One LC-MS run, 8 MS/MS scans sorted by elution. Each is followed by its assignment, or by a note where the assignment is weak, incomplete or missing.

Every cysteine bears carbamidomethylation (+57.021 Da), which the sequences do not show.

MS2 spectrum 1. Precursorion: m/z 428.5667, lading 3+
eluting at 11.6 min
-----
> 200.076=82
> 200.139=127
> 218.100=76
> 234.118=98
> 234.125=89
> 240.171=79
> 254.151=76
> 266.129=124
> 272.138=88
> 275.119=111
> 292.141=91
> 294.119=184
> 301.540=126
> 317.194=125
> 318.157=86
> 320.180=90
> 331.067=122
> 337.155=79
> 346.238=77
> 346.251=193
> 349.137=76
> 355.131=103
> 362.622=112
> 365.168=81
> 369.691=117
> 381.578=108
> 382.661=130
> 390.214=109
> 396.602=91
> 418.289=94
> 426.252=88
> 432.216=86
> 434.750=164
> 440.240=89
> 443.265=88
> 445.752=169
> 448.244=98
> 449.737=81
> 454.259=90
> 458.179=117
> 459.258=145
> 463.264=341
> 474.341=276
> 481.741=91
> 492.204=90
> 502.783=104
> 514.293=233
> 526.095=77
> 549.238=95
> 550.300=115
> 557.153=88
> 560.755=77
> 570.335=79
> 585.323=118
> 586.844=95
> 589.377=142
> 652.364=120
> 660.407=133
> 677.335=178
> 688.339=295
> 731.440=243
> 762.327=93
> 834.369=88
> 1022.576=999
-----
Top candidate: NFPGHAADKKAK (99%)
Modified residues: none; Protein: Small ribosomal subunit protein uS19 (rpsS, B8H4D8); Residues the ladder does not order: K10-K12
Identified fragments: 200.139: y2-H2O; 234.125: a2; 292.141: int PGH; 346.251: y3; 434.750: y8++; 443.265: int ADKK; 454.259: y9-H2O++; 463.264: y9++; 474.341: y4; 502.783: y10-H2O++; 549.238: int PGHAAD; 585.323: y11++; 589.377: y5; 660.407: y6; 731.440: y7; 1022.576: y10

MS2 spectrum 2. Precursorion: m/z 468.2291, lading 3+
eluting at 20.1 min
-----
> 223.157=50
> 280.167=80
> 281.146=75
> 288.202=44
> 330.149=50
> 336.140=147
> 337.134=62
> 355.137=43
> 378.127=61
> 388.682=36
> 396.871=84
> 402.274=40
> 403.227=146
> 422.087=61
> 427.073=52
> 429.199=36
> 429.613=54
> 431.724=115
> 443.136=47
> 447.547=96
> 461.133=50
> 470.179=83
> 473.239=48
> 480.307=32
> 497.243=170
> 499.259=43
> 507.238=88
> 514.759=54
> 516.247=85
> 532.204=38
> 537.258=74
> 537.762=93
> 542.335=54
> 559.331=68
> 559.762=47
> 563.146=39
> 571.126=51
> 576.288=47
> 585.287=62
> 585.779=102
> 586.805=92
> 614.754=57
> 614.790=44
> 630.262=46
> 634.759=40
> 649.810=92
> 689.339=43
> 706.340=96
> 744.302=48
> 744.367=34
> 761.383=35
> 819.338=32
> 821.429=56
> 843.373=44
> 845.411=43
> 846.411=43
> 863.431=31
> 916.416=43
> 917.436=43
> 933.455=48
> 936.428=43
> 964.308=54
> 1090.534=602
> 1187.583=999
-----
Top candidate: SQPPMTSDDLRR (99%)
Modified residues: none; Protein: NYN domain protein (CCNA_01619, A0A0H3C8E5); Residues the ladder does not order: S1-Q2, S7-D8, D9-R11
Identified fragments: 280.167: y4++; 330.149: int PMT; 431.724: y7++; 497.243: y8++; 532.204: int PMTSD; 537.258: y9-NH3++; 537.762: y9-NH3++ M+1; 559.331: y4; 585.287: y10-H2O++; 585.779: y10-NH3++; 614.790: b11++; 649.810: y11-NH3++; 744.367: y6-NH3; 761.383: y6; 845.411: y7-NH3; 846.411: y7-NH3 M+1; 1090.534: y9; 1187.583: y10

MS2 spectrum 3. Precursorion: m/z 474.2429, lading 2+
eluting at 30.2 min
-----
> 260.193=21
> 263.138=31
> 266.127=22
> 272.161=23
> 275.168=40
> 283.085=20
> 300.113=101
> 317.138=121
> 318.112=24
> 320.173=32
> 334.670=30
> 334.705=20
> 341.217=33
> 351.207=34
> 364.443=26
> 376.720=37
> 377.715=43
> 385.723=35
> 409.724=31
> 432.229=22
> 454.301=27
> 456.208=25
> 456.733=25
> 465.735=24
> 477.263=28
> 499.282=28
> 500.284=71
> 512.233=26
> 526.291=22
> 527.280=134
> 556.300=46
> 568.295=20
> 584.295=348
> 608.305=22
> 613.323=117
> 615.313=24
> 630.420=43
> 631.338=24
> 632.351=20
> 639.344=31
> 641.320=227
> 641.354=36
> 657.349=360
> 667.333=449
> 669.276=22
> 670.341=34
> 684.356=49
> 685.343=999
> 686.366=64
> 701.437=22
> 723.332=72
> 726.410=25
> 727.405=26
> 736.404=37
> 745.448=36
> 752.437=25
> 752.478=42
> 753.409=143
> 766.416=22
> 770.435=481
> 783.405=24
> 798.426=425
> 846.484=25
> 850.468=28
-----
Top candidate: YVPAEVGGVG (40%)
Identified fragments: 263.138: b2; 465.735: prec-NH3++; 641.320: b6-H2O; 667.333: y8-H2O; 685.343: y8; 766.416: y9-H2O

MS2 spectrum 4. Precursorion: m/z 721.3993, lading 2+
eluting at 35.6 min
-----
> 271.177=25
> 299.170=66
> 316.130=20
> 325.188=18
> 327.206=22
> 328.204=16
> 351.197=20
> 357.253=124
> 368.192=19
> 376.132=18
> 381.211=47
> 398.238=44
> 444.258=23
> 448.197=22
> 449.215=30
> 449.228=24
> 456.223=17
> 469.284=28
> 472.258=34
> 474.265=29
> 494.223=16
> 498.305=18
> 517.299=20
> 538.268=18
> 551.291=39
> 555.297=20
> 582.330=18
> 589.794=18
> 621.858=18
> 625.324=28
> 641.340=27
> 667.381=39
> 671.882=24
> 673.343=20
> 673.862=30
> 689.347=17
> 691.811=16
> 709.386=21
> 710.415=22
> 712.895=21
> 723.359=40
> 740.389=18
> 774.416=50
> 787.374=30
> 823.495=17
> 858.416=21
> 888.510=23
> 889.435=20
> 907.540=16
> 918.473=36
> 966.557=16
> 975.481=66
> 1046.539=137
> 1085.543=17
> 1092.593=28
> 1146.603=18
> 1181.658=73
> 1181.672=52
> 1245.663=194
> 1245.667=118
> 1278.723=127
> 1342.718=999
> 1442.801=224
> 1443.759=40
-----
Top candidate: VPPGGFIAM(ox)AQPLK (90%)
Modified residues: oxidation on M9; Protein: Cytochrome c1 (CCNA_00507, A0A0H3C704); Residues the ladder does not order: P3-G4, G5-F6, A8-Q11, P12-K14
Identified fragments: 351.197: b4; 357.253: y3; 444.258: y8++; 456.223: int PPGGF; 472.258: int PGGFI; 555.297: b6; 710.415: y7-CH4SO; 712.895: prec-NH3++; 774.416: y7; 1085.543: b11; 1181.672: y12-CH4SO; 1245.667: y12; 1278.723: y13-CH4SO; 1342.718: y13

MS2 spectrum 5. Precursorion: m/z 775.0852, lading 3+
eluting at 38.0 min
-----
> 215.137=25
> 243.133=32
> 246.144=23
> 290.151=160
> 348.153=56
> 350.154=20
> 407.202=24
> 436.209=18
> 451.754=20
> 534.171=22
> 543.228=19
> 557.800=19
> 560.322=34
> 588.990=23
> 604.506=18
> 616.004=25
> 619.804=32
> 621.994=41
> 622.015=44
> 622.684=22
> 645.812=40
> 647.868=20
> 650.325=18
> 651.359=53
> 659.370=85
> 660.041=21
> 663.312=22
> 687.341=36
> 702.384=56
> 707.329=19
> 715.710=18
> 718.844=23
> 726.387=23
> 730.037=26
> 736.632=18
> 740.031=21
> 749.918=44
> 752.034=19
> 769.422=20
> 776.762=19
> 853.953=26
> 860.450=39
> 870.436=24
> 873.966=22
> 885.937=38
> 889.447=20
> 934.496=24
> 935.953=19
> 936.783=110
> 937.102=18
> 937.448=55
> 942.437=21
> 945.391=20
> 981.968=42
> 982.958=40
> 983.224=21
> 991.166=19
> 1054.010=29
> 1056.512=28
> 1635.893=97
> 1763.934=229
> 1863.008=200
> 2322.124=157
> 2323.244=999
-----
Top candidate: FAEIVGAHGFTFIGPKPEHIR (90%)
Modified residues: none; Protein: Biotin carboxylase (CCNA_01961, A0A0H3CAS3); Residues the ladder does not order: F1-A2, G9-F10, T11-K16, P17-R21
Identified fragments: 348.153: b3; 647.868: y11++; 651.359: y5; 659.370: y18+++; 702.384: y19+++; 749.918: y13++; 769.422: prec-NH3+++; 853.953: y15++; 873.966: y16-NH3++; 1635.893: y14; 1763.934: y16; 1863.008: y17; 2323.244: prec

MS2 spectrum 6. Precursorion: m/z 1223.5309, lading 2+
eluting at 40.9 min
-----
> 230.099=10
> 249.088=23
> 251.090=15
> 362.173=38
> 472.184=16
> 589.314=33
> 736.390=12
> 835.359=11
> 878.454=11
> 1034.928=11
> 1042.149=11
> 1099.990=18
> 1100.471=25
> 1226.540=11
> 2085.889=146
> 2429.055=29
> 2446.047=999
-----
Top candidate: TM(ox)IPCDVTDDASMDAAFAEIEK (60%)
Identified fragments: 249.088: b2; 362.173: b3; 589.314: y5; 736.390: y6; 878.454: y8

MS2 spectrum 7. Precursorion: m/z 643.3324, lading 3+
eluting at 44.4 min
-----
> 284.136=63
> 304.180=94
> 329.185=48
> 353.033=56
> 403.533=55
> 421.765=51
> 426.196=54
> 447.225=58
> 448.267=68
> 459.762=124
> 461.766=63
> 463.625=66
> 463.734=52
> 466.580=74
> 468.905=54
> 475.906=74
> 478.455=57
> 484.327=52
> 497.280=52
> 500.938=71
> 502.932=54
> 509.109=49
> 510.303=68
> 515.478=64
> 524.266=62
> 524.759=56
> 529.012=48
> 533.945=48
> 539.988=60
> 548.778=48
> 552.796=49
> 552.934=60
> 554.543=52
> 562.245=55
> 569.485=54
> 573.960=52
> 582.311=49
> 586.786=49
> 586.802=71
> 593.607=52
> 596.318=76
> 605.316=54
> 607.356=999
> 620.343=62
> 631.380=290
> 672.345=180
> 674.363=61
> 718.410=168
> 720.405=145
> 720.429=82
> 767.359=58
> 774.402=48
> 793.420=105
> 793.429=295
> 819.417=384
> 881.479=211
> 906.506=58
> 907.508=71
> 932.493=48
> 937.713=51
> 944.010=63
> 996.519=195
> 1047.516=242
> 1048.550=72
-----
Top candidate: RPVDFGFLDYSTLELR (90%)
Modified residues: none; Protein: Gluconate kinase (CCNA_00968, A0A0H3C6T3); Residues the ladder does not order: R1-G6, T12-R16
Identified fragments: 524.266: b9++; 631.380: y5; 672.345: b6; 718.410: y6; 819.417: b7; 881.479: y7; 932.493: b8; 996.519: y8; 1047.516: b9

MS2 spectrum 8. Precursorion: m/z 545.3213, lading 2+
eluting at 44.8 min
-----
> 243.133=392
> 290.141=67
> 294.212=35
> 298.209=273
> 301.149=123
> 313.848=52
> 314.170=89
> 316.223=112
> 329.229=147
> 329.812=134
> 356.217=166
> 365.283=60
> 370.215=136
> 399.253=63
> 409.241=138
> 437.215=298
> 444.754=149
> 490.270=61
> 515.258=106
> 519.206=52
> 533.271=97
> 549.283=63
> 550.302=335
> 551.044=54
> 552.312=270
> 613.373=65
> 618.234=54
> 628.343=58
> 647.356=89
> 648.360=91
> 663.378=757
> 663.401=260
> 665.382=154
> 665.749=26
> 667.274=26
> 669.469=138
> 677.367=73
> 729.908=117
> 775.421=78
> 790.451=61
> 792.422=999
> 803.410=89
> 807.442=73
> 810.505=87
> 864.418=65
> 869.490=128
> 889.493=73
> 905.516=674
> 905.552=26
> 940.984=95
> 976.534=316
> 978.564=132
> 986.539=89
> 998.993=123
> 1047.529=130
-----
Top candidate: LALELIFDR (99%)
Modified residues: none; Protein: Phosphoenolpyruvate carboxylase (ppc, Q9A871); Residues the ladder does not order: D8-R9
Identified fragments: 243.133: int LE; 290.141: y2; 298.209: b3; 314.170: int ALE; 356.217: int LEL; 409.241: b4-H2O; 437.215: y3; 533.271: y4-NH3; 550.302: y4; 663.378: y5; 792.422: y6; 905.516: y7; 976.534: y8

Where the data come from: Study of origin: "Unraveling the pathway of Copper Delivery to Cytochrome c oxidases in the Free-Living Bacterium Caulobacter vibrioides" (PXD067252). Source species: Caulobacter vibrioides NA1000. The study examines how Caulobacter vibrioides delivers copper to its aa3-type and cbb3-type cytochrome c oxidases, including the roles of the FixI ATPase, the PccA chaperone, CtaG and the outer membrane receptor TccA. Label-free proteomics compared whole-cell proteomes of wild type and Cu-trafficking or oxidase mutants, and of cells grown aerobically or microaerobically in PYE medium. Conditions of this sample: strain: NA1000; material: whole cells. The digest was prepared with trypsin. Data acquired on timsTOF Pro.